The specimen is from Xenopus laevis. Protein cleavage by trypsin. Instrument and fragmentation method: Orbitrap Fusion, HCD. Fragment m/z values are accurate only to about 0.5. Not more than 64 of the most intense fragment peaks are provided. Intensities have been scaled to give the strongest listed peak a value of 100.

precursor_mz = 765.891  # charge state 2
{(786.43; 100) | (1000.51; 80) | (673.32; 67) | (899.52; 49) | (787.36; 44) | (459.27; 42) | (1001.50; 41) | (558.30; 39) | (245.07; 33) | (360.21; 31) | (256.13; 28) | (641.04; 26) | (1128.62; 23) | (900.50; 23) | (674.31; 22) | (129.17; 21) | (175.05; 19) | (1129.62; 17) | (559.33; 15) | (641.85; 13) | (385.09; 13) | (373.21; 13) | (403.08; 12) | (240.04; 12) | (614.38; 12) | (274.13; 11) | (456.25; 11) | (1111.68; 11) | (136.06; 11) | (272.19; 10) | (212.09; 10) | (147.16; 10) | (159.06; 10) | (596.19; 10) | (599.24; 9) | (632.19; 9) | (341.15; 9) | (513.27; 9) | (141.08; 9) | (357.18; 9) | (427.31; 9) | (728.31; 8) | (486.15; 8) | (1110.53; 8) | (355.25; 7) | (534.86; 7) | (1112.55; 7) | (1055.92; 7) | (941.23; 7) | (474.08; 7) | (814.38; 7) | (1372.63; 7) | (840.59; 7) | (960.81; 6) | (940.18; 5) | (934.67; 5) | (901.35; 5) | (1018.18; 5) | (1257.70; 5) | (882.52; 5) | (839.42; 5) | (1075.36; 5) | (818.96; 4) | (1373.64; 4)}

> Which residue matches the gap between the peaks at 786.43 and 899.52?
It works out to 113.09, which fits leucine or isoleucine (L/I) (residue mass 113.08).

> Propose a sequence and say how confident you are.
  GTDEQTIIDVVANR 99%

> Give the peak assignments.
[(141.08, "b2-18"), (159.06, "b2"), (175.05, "y1"), (256.13, "b3-18"), (272.19, "y2-17"), (274.13, "b3"), (360.21, "y3"), (385.09, "b4-18"), (403.08, "b4"), (459.27, "y4"), (513.27, "b5-18"), (558.30, "y5"), (559.33, "y5 iso1"), (632.19, "b6"), (673.32, "y6"), (674.31, "y6 iso1"), (728.31, "b7-17"), (786.43, "y7"), (787.36, "y7 iso1"), (882.52, "y8-17"), (899.52, "y8"), (900.50, "y8 iso1"), (1000.51, "y9"), (1001.50, "y9 iso1"), (1110.53, "y10-18"), (1111.68, "y10-17"), (1112.55, "y10-17 iso1"), (1128.62, "y10"), (1129.62, "y10 iso1"), (1257.70, "y11"), (1372.63, "y12"), (1373.64, "y12 iso1")]

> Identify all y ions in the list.
y1, y3, y4, y5, y6, y7, y8, y9, y10, y11 and y12.